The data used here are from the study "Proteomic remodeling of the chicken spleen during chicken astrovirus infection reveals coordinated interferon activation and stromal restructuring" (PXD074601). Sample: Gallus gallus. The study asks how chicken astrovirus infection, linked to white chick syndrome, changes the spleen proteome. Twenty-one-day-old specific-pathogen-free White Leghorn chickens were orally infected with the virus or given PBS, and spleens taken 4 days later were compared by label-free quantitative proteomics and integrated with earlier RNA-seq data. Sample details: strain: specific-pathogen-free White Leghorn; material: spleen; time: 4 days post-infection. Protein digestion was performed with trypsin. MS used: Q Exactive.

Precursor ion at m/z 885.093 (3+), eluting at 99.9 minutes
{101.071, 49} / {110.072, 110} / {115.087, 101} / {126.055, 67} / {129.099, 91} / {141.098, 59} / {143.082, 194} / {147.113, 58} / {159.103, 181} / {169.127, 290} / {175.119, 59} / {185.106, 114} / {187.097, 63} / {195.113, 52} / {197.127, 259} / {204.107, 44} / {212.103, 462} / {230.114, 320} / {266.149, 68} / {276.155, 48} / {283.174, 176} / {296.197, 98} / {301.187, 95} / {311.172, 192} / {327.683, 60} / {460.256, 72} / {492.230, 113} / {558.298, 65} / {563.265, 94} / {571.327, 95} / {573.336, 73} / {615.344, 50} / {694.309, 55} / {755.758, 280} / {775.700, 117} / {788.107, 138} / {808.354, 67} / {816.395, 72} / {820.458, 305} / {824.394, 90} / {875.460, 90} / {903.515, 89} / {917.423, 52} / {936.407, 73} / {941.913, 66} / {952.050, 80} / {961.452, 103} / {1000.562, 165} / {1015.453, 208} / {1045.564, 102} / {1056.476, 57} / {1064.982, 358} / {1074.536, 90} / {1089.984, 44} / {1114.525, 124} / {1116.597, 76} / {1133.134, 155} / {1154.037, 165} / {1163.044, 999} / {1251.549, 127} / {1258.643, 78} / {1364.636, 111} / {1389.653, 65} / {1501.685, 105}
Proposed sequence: AASVPVVFDEHHLSEVQNMASEEK (99%)
Modifications: none
Molecular formula: C114H177N31O40S
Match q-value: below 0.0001
Observed mass: 2652.257 Da
Stretches of unproven order: D9-H11, S14-V16, S21-E22
Assigned peaks:
y1 147.113
y2 276.155
y4 492.230
y5 563.265
y6 694.309
y7 808.354
y8 936.407
y11 1251.549
y12 1364.636
y13 1501.685
y16²⁺ 941.913
y17²⁺ 1015.453
y18²⁺ 1064.982
y19²⁺ 1114.525
y20²⁺ 1163.044
b2 143.082
b3 230.114
y18-NH3²⁺ 1056.476
y20-H2O²⁺ 1154.037
b3-H2O 212.103
b4-H2O 311.172
a2 115.087
VP internal 197.127
VPV internal 296.197
imm(Q) 101.071
imm(H) 110.072